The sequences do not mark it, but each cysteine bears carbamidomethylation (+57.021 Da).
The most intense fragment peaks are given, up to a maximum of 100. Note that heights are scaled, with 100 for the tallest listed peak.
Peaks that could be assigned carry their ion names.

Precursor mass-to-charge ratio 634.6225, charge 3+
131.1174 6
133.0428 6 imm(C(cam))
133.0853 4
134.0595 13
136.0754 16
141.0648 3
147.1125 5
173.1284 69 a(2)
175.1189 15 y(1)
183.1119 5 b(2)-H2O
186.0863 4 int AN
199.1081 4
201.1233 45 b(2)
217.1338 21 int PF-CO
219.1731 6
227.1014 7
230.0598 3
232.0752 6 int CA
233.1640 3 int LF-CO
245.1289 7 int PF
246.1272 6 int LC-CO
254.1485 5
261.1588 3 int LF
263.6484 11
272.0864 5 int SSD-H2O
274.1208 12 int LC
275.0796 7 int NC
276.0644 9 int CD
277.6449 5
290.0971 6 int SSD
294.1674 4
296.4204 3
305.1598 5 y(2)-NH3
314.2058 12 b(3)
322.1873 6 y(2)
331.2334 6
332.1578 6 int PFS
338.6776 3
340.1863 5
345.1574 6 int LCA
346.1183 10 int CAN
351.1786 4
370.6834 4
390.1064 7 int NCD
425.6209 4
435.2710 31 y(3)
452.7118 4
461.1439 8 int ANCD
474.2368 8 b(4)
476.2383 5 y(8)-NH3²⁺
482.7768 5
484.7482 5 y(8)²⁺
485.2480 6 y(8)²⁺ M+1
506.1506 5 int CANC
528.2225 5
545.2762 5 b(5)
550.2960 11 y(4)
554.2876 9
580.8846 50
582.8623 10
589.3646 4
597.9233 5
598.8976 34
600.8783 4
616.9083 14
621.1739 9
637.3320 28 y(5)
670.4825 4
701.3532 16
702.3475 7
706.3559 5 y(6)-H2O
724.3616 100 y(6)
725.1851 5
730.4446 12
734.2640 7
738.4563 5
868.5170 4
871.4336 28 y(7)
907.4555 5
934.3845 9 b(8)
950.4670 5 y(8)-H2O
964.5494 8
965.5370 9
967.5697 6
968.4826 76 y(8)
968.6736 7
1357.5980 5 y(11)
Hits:
  SILCANCDPFSSDLFR 99%
Modifications: only the fixed ones | Formula: C81H124N22O27S2 | Matched intensity: 63% | Backbone bonds with an ion: 12 of 15 | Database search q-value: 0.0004 | Neutral mass: 1900.846 Da

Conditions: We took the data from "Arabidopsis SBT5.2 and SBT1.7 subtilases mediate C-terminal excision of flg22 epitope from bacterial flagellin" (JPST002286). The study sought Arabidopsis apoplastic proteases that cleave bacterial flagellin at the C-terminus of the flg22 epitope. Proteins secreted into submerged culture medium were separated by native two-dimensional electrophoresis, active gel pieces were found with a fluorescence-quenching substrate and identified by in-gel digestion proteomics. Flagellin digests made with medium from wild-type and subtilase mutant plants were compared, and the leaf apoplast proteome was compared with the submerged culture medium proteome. The sample: organism: Arabidopsis thaliana; strain: Columbia; material: native 2D gel piece of submerged culture medium; genotype: wild type; medium: B5 liquid medium with 1% sucrose; extract: in-gel Lys-C/trypsin digest. Protein digestion was performed with trypsin. Tandem mass spectra were obtained on Q Exactive by means of HCD fragmentation.